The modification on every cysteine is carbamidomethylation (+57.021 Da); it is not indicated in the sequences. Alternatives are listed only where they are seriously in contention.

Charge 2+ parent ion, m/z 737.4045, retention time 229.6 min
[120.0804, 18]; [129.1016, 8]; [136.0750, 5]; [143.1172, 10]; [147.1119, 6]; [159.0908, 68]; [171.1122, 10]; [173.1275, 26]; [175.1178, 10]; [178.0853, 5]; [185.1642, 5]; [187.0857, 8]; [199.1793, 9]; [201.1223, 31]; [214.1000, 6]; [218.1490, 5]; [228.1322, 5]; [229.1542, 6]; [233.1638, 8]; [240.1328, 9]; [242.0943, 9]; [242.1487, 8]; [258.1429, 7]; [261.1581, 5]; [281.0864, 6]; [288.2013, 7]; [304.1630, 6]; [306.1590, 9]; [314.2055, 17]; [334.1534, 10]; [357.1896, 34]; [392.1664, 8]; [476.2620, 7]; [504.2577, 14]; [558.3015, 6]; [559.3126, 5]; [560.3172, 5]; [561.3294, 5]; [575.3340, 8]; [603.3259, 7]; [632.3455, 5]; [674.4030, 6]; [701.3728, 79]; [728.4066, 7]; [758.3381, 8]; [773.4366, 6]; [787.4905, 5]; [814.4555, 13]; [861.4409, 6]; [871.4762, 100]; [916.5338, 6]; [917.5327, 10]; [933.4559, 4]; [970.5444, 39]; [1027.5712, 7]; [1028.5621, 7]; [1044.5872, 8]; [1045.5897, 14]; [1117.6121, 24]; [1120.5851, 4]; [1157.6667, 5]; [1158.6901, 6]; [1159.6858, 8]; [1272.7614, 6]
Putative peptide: GLWFVGLPVLCGR, 99%
Mods: only the fixed ones | Chemical formula: C70H108N18O15S | Calculated mass: 1472.7962 Da | Mass error: -1.2 ppm | Explained intensity: 59% | Cleavages seen: 8 of 12 | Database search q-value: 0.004 | Peptide ends: one end was not made by the enzyme | Stretches of unproven order: G1-L2, P8-L10, C11-G12
What each peak is:
[120.0804, 18] (imm. F); [129.1016, 8] (unknown); [136.0750, 5] (unknown); [143.1172, 10] (a2); [147.1119, 6] (unknown); [159.0908, 68] (imm. W); [171.1122, 10] (b2); [173.1275, 26] (unknown); [175.1178, 10] (y1); [178.0853, 5] (unknown); [185.1642, 5] (unknown); [187.0857, 8] (unknown); [199.1793, 9] (unknown); [201.1223, 31] (unknown); [214.1000, 6] (unknown); [218.1490, 5] (unknown); [228.1322, 5] (unknown); [229.1542, 6] (unknown); [233.1638, 8] (unknown); [240.1328, 9] (unknown); [242.0943, 9] (unknown); [242.1487, 8] (unknown); [258.1429, 7] (unknown); [261.1581, 5] (unknown); [281.0864, 6] (unknown); [288.2013, 7] (unknown); [304.1630, 6] (internal-FVG); [306.1590, 9] (internal-WF-CO); [314.2055, 17] (unknown); [334.1534, 10] (internal-WF); [357.1896, 34] (b3); [392.1664, 8] (y3); [476.2620, 7] (a4); [504.2577, 14] (b4); [558.3015, 6] (unknown); [559.3126, 5] (y10^2+); [560.3172, 5] (unknown); [561.3294, 5] (unknown); [575.3340, 8] (a5); [603.3259, 7] (b5); [632.3455, 5] (unknown); [674.4030, 6] (unknown); [701.3728, 79] (y6); [728.4066, 7] (unknown); [758.3381, 8] (unknown); [773.4366, 6] (b7); [787.4905, 5] (unknown); [814.4555, 13] (y7); [861.4409, 6] (unknown); [871.4762, 100] (y8); [916.5338, 6] (unknown); [917.5327, 10] (unknown); [933.4559, 4] (unknown); [970.5444, 39] (y9); [1027.5712, 7] (unknown); [1028.5621, 7] (unknown); [1044.5872, 8] (unknown); [1045.5897, 14] (unknown); [1117.6121, 24] (y10); [1120.5851, 4] (unknown); [1157.6667, 5] (unknown); [1158.6901, 6] (unknown); [1159.6858, 8] (unknown); [1272.7614, 6] (unknown)

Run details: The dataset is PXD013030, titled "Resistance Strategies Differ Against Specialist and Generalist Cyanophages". The sample: organism: Synechococcus; treatment: cyanophage infection. enzyme=trypsin. Fragmentation by HCD; spectra measured on Q Exactive.